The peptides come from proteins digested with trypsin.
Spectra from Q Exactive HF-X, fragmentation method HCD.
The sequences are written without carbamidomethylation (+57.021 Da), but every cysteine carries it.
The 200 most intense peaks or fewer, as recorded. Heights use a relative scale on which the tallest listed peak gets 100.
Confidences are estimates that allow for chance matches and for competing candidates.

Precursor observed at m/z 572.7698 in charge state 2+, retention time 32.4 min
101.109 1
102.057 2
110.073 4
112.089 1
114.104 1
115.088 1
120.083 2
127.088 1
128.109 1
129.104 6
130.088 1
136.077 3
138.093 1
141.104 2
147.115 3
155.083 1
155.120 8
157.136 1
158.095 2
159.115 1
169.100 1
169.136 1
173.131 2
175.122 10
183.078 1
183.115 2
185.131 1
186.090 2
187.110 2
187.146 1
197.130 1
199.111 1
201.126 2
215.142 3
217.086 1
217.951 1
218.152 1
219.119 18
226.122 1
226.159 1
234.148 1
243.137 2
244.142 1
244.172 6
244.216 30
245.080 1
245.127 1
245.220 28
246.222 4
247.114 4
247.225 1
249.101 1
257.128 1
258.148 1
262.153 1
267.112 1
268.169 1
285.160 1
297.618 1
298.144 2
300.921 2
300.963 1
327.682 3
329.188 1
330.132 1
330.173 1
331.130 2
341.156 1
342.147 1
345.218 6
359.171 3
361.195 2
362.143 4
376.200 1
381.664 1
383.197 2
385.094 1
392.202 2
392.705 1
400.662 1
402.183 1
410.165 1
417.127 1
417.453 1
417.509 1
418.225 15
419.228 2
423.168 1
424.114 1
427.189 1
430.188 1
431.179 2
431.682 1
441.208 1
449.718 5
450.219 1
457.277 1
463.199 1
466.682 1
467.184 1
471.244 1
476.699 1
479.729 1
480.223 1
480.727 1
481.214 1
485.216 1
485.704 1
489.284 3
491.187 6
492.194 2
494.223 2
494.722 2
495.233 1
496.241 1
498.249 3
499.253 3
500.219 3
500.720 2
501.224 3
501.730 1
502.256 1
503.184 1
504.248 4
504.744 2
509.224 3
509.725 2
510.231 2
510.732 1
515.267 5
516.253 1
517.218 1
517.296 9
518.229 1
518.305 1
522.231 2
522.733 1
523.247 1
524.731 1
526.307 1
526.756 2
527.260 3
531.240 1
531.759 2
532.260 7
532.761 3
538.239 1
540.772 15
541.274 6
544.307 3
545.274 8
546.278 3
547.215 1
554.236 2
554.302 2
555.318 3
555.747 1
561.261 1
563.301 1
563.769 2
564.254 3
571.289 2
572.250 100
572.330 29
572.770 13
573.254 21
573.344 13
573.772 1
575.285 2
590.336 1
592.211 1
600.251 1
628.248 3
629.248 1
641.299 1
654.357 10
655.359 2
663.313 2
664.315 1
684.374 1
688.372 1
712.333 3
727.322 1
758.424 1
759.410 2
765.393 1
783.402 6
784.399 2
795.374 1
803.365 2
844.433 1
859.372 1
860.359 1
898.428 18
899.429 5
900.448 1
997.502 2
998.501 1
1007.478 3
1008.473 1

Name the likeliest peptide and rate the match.
M[Oxidation]VDEHVGWR, probability 99%

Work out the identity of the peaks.
  219.119 a2
  898.428 y7
  418.225 y3
  540.772 parent-CH4SO^2+
  572.770 parent^2+
  175.122 y1
  654.357 y5
  517.296 y4
  541.274 parent-CH4SO^2+ isotope
  783.402 y6
  491.187 b4
  899.429 y7 isotope
  449.718 y7^2+
  247.114 b2
  362.143 b3
  110.073 immonium H
  499.253 y8^2+
  564.254 parent-NH3^2+
  327.682 y5^2+
  628.248 b5
  784.399 y6 isotope
  563.769 parent-H2O^2+
  183.115 b2-CH4SO
  298.144 b3-CH4SO
  158.095 y1-NH3
  419.228 y3 isotope
  392.202 y6^2+
  997.502 y8
  655.359 y5 isotope
  492.194 b4 isotope
  102.057 immonium E
  383.197 y6-H2O^2+
  112.089 immonium R-NH3
  481.214 int. VDEH
  629.248 b5 isotope
  427.189 b4-CH4SO
  600.251 a5
  998.501 y8 isotope
  441.208 y7-NH3^2+
  727.322 b6
  450.219 y7^2+ isotope
  392.705 y6^2+ isotope
  765.393 y6-H2O

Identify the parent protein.
Tyrosine decarboxylase (tdc, A0AAW9K3Z8, Carnobacterium maltaromaticum), residues 34 to 42.